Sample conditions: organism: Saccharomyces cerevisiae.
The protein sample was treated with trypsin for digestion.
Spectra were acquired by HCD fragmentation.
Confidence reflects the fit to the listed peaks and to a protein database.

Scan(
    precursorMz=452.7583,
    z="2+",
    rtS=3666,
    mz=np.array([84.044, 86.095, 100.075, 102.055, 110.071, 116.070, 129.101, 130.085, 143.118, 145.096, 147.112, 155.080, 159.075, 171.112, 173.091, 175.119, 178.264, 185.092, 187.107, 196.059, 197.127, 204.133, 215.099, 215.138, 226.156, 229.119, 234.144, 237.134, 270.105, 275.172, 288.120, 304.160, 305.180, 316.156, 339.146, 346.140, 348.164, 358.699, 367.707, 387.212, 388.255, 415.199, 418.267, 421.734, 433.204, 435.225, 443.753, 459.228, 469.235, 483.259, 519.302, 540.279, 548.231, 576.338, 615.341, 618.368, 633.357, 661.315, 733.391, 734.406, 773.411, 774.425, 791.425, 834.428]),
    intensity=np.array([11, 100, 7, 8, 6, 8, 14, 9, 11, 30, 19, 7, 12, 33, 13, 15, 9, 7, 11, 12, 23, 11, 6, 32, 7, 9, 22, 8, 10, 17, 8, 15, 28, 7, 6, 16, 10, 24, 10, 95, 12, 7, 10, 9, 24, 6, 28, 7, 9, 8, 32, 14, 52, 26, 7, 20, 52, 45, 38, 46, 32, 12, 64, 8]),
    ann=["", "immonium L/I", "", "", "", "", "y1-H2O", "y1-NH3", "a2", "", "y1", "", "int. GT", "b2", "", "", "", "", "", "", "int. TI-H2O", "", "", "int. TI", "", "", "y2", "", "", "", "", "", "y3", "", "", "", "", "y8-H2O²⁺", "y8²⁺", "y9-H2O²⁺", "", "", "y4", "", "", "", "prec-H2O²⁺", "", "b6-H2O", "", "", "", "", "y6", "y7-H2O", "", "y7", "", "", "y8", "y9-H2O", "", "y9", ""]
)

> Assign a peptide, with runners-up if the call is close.
LGTGGTIASK [confident]

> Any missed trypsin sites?
Missed cleavages: none.

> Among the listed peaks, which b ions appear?
b2.

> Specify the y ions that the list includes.
y1, y2, y3, y4, y6, y7, y8 and y9.